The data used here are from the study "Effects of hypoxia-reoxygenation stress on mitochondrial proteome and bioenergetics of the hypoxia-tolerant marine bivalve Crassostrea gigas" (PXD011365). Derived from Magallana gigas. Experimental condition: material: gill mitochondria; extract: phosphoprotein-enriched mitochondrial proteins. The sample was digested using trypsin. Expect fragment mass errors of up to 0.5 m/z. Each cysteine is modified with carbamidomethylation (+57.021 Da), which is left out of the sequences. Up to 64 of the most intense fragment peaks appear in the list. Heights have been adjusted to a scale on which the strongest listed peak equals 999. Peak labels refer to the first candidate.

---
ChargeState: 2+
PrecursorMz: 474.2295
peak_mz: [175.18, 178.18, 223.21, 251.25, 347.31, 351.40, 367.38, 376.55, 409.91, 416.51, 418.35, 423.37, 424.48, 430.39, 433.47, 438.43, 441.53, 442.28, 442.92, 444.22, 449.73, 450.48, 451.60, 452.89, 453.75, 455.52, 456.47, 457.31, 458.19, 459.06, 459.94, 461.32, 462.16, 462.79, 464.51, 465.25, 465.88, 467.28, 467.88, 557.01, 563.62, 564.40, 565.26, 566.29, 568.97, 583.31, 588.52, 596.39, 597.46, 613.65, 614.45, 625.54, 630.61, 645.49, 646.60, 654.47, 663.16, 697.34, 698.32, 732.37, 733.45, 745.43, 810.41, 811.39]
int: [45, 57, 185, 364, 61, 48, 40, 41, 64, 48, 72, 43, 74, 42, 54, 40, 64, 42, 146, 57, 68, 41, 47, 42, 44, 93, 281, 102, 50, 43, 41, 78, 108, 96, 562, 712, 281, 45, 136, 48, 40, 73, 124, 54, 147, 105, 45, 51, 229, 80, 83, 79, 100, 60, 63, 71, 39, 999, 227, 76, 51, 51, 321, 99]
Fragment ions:
175.18: y1
223.21: a2
251.25: b2
347.31: b3-H2O
423.37: y3
465.25: precursor-H2O++
565.26: y4-H2O
583.31: y4
697.34: y5
698.32: y5 isotope
810.41: y6
811.39: y6 isotope
Ranking:
* HLNCTFR [95%]
Molecular formula: C40H62N14O11S | Explained intensity: 42% | Order taken from the database: T5-F6